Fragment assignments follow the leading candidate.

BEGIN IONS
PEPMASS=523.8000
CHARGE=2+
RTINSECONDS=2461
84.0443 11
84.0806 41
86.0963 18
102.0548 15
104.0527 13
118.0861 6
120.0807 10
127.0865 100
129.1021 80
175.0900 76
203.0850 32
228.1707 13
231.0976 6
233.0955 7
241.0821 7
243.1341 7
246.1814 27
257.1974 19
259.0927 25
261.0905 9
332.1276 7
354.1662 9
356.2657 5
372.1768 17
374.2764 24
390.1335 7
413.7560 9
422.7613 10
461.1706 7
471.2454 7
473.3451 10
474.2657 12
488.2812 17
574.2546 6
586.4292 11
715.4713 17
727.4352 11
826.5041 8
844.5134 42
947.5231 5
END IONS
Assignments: 118.0861 is y1 +V, 246.1814 is y2 +K, 374.2764 is y3 +K, 473.3451 is y4 +V, 586.4292 is y5 +L, 715.4713 is y6 +E, 844.5134 is y7 +E, 422.7613 is y7(2+), 488.2812 is y8(2+) +M, 203.0850 is b2 +AM, 332.1276 is b3 +E, 461.1706 is b4 +E, 574.2546 is b5 +L, 228.1707 is y2-18, 356.2657 is y3-18, 826.5041 is y7-18, 413.7560 is y7-18(2+), 175.0900 is a2, 231.0976 is EE-28 internal, 233.0955 is ME-28 internal, 241.0821 is EE-18 internal, 243.1341 is EL internal, 257.1974 is KK internal, 259.0927 is EE internal, 261.0905 is ME internal, 354.1662 is EEL-18 internal, 372.1768 is EEL internal, 390.1335 is MEE internal, 471.2454 is EELV internal, 84.0443 is imm E-18, 84.0806 is imm K-17, 86.0963 is imm L/I, 102.0548 is imm E, 104.0527 is imm M
Proposed peptides: {"AMEELVKKV": "99%"}
Modifications: none
Error: +1.2 ppm
Explained intensity: 71%
Source protein: Teashirt homolog 3 (TSHZ3, Q63HK5)

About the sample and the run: Sample source (organism): Homo sapiens. The samples were not digested with a protease. How were the spectra acquired? On Orbitrap Fusion, using HCD.